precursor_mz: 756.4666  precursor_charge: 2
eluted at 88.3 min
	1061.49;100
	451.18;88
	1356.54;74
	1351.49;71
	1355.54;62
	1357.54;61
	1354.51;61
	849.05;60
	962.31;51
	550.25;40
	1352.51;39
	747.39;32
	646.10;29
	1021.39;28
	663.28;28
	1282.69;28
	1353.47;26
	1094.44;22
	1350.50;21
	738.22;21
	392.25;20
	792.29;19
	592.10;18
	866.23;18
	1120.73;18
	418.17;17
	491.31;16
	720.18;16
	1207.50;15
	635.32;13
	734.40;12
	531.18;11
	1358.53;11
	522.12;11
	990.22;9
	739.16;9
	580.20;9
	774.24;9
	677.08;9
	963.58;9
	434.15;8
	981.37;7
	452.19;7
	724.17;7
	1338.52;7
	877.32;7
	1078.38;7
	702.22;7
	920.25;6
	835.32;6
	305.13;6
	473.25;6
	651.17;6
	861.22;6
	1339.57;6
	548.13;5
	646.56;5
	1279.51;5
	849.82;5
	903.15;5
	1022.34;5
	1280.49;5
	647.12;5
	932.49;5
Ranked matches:
  [TMTpro]-SVTQEIVK[TMTpro] (0.99)
Modified residues: a TMTpro tag on the N-terminus and a TMTpro tag on K8 | Calculated monoisotopic mass: 1510.9216 Da | Explained intensity: 43% | Bond coverage: 7 of 7
Identified fragments: 1061.49 b7+ | 451.18 y1+ | 849.05 b5+ | 962.31 b6+ | 550.25 y2+ | 747.39 prec-H2O++ | 1021.39 y6+ | 663.28 y3+ | 392.25 b1+ | 792.29 y4+ | 592.10 b3+ | 1120.73 y7+ | 491.31 b2+ | 720.18 b4+ | 774.24 y4-H2O+ | 434.15 y1-NH3+ | 452.19 y1+ isotope | 702.22 b4-H2O+ | 920.25 y5+ | 473.25 b2-H2O+ | 1022.34 y6+ isotope

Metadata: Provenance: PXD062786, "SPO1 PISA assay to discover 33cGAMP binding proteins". Biological source: Bacillus phage SPO1. Sample conditions: material: phage-infected cell lysate; extract: soluble protein after heat treatment (PISA); multiplexed conditions: buffer control, 3′3′-cGAMP 200 µM, 3′3′-cGG 200 µM; heat gradient 48–58 °C. The protease used was trypsin. Data were collected with CID fragmentation on Orbitrap Eclipse. Fragment m/z values are accurate only to about 0.5.